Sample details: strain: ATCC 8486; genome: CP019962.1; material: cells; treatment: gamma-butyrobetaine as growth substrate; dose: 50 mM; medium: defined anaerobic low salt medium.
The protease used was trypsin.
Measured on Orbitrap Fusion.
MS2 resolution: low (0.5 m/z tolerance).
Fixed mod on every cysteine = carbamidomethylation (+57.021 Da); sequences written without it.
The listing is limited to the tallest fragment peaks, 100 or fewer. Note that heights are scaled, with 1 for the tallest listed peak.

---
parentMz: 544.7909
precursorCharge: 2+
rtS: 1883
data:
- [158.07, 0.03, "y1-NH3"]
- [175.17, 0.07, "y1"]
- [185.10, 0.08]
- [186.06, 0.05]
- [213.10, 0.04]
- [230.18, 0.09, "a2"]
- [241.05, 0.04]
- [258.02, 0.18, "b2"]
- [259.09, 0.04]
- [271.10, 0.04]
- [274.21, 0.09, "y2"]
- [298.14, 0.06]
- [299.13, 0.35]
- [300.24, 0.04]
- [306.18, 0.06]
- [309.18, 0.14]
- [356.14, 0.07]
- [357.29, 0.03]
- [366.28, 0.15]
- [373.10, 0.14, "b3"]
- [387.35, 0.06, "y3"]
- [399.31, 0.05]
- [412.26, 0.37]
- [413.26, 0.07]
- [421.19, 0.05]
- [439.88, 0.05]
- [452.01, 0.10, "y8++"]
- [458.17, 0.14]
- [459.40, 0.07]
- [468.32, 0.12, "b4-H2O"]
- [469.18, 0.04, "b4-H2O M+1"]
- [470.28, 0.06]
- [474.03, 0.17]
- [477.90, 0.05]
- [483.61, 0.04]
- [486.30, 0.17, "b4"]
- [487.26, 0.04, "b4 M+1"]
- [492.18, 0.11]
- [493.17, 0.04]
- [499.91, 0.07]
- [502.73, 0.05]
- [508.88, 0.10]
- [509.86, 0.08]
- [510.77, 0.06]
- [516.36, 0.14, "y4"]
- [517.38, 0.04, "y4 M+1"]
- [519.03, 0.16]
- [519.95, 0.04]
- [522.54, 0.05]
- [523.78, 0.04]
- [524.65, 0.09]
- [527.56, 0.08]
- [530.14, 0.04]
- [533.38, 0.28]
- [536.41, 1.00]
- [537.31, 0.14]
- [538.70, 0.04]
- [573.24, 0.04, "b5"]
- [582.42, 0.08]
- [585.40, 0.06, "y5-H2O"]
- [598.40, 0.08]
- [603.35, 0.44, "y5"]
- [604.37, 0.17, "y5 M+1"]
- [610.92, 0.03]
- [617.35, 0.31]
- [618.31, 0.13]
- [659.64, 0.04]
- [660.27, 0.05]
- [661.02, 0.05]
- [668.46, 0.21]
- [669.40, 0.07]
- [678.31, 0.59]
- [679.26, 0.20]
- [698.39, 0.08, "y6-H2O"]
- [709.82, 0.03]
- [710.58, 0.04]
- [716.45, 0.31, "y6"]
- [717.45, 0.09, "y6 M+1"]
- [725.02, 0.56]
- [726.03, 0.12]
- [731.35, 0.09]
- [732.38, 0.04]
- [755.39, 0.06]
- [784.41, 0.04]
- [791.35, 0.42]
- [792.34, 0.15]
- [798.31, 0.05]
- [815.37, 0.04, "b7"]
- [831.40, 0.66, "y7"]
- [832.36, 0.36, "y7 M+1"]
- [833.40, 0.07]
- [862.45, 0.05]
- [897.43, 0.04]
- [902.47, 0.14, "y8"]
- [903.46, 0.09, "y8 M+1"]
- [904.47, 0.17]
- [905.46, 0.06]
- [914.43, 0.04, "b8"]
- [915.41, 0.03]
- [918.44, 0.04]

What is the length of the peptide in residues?
9 residues.

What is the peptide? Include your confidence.
WADISEIVR - 99%

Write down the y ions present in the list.
y1, y2, y3, y4, y5, y6, y7 and y8.

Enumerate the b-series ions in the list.
b2, b3, b4, b5, b7 and b8.